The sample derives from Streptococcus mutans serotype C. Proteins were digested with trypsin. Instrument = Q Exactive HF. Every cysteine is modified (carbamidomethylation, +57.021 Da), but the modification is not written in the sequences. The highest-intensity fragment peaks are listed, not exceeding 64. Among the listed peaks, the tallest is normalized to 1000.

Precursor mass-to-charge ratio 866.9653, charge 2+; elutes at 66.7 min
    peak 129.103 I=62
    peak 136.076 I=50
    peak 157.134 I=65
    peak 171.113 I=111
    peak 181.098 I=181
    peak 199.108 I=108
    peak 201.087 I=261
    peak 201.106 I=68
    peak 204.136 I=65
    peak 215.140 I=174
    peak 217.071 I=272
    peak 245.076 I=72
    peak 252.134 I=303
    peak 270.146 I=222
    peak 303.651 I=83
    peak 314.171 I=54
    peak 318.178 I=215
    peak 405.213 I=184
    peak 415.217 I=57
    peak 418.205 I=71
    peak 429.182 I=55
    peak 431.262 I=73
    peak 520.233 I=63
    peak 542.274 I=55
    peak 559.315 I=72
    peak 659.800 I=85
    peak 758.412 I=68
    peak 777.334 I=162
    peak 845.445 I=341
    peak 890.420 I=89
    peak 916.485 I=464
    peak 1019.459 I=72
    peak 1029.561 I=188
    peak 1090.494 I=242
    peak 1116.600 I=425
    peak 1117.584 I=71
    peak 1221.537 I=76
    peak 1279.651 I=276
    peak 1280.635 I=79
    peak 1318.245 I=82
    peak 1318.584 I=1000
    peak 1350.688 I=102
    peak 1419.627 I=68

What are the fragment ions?
204.136  y2 +GK
318.178  y3 +N
431.262  y4 +L
559.315  y5 +Q
758.412  y7 +AQ
845.445  y8 +S
916.485  y9 +A
1029.561  y10 +I
1116.600  y11 +S
1279.651  y12 +Y
1350.688  y13 +A
129.103  y1-H2O
157.134  a2
252.134  int. PTA-H2O
270.146  int. PTA
136.076  Imm-Y

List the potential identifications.
ALPTAYSIASAQQLNGK
Reliability: 0.99

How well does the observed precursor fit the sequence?
m/z calculated: 866.9651. Resulting error: +0.3 ppm.

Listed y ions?
y2, y3, y4, y5, y7, y8, y9, y10, y11, y12 and y13.

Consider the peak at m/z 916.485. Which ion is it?
Assignment for m/z 916.485: y9, i.e. the last 9 residues (ASAQQLNGK), charge 1+.

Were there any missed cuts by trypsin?
Zero missed sites.